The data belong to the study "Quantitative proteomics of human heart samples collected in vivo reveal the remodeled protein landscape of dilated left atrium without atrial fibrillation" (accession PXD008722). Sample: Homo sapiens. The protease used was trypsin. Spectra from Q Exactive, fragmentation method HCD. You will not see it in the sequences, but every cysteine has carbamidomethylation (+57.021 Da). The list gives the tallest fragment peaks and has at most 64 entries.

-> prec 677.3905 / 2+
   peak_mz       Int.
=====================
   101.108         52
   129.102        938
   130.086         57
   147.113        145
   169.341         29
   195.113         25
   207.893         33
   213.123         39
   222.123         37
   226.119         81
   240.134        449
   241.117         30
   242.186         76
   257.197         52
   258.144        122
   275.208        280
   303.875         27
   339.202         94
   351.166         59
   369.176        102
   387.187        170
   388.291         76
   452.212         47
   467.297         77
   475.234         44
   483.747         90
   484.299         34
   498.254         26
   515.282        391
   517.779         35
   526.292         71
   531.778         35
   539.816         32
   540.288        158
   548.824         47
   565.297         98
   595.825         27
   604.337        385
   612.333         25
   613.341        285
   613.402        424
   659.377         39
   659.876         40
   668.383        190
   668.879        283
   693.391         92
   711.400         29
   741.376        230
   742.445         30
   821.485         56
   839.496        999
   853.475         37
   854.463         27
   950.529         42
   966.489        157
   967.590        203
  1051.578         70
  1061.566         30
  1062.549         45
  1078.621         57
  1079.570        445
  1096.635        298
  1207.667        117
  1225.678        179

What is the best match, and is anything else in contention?
KEEKPEPQIKK - 99%

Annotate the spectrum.
101.108: a1; 129.102: y1-H2O; 130.086: y1-NH3; 147.113: y1; 226.119: internal PQ; 240.134: b2-H2O; 241.117: b2-NH3; 242.186: internal IK; 257.197: y2-H2O; 258.144: b2; 275.208: y2; 339.202: internal PQI; 369.176: b3-H2O; 387.187: b3; 388.291: y3; 452.212: internal PEPQ; 467.297: internal PQIK; 475.234: b8-NH3^2+; 483.747: b8^2+; 484.299: y8^2+; 498.254: b4-NH3; 515.282: b4; 531.778: b9-NH3^2+; 539.816: y9-H2O^2+; 540.288: b9^2+; 548.824: y9^2+; 565.297: internal PEPQI; 595.825: b10-NH3^2+; 604.337: b10^2+; 612.333: b5; 613.341: y10^2+; 613.402: y5; 668.383: prec-H2O^2+; 668.879: prec-NH3^2+; 693.391: internal PEPQIK; 741.376: b6; 742.445: y6; 821.485: y7-H2O; 839.496: y7; 966.489: b8; 967.590: y8; 1051.578: a9; 1061.566: b9-H2O; 1062.549: b9-NH3; 1078.621: y9-H2O; 1079.570: b9; 1096.635: y9; 1207.667: b10; 1225.678: y10

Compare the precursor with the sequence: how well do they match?
The expected m/z is 677.3905, making the error +0.1 ppm.

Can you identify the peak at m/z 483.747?
The ion b8^2+ accounts for m/z 483.747: the first 8 residues (KEEKPEPQ), charge 2+.

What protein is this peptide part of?
Triadin (TRDN, Q13061), residues 518 to 528.